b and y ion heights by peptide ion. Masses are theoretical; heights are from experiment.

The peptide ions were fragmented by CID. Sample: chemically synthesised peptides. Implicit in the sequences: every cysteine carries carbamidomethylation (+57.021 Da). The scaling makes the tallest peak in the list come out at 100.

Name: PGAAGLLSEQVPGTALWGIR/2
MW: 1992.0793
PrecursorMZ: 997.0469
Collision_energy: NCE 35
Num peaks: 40
288.203 1 y2
297.156 1 b4
345.224 2 y3
354.177 2 b5
467.261 6 b6
531.304 4 y4
535.311 1 y10++
580.345 8 b7
599.341 1 y11++
644.388 4 y5
667.377 3 b8
707.378 1 y13++
715.425 5 y6
796.420 6 b9
816.473 2 y7
820.462 1 y15++
873.494 3 y8
884.491 2 y17++
924.479 13 b10
948.521 1 y19++
970.547 100 y9
1023.547 36 b11
1069.615 15 y10
1120.600 2 b12
1177.621 1 b13
1197.674 11 y11
1278.669 2 b14
1326.716 7 y12
1349.706 2 b15
1413.749 18 y13
1462.790 2 b16
1526.833 8 y14
1639.917 1 y15
1648.869 2 b17
1696.938 2 y16
1705.891 1 b18
1767.975 1 y17
1818.975 2 b19
1839.012 1 y18
1896.034 1 y19

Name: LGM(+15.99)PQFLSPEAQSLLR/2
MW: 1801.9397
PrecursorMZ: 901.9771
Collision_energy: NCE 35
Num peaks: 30
288.203 1 y2
318.148 5 b3
401.287 2 y3
415.201 1 b4
488.319 8 y4
543.260 4 b5
557.317 1 y10++
616.378 5 y5
630.851 1 y11++
687.415 8 y6
690.328 16 b6
694.880 1 y12++
803.412 40 b7
816.924 19 y14++
845.435 4 y15++
890.444 17 b8
913.510 80 y8
987.497 1 b9
1000.542 100 y9
1113.626 38 y10
1116.539 4 b10
1187.577 3 b11
1260.695 21 y11
1315.635 5 b12
1388.753 1 y12
1402.667 1 b13
1485.806 38 y13
1515.751 2 b14
1628.835 4 b15
1632.841 1 y14

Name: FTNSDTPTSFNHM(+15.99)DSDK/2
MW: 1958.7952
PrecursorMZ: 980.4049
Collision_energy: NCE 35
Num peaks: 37
349.172 11 y3
363.166 2 b3
450.198 4 b4
464.199 6 y4
505.206 1 y8++
565.225 25 b5
599.246 2 y10++
611.234 11 y5
666.273 24 b6
675.291 1 b12++
698.296 24 y12++
748.293 13 y6
755.809 2 y13++
763.326 2 b7
799.325 17 y14++
849.839 3 b15++
856.347 28 y15++
862.336 23 y7
864.373 7 b8
906.871 22 y16++
907.352 22 b16++
951.405 5 b9
1009.404 14 y8
1096.436 22 y9
1098.474 6 b10
1197.484 6 y10
1212.517 6 b11
1294.537 100 y11
1349.576 13 b12
1395.584 50 y12
1496.611 5 b13
1510.611 8 y13
1597.643 3 y14
1611.638 15 b14
1698.670 2 b15
1711.686 1 y15
1813.697 5 b16

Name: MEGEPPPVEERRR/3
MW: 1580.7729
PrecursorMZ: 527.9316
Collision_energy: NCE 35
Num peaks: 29
166.114 1 y2++
175.119 1 y1
244.164 2 y3++
261.090 15 b2
308.686 1 y4++
318.112 3 b3
331.220 1 y2
373.207 1 y5++
447.154 25 b4
471.267 1 y7++
487.321 1 y3
519.794 5 y8++
544.207 1 b5
568.320 94 y9++
616.364 1 y4
626.287 1 b11++
632.841 2 y10++
641.260 1 b6
661.352 100 y11++
704.338 1 b12++
725.873 16 y12++
738.313 1 b7
745.406 1 y5
837.381 1 b8
844.475 1 y6
941.528 1 y7
966.424 1 b9
1095.466 1 b10
1251.567 1 b11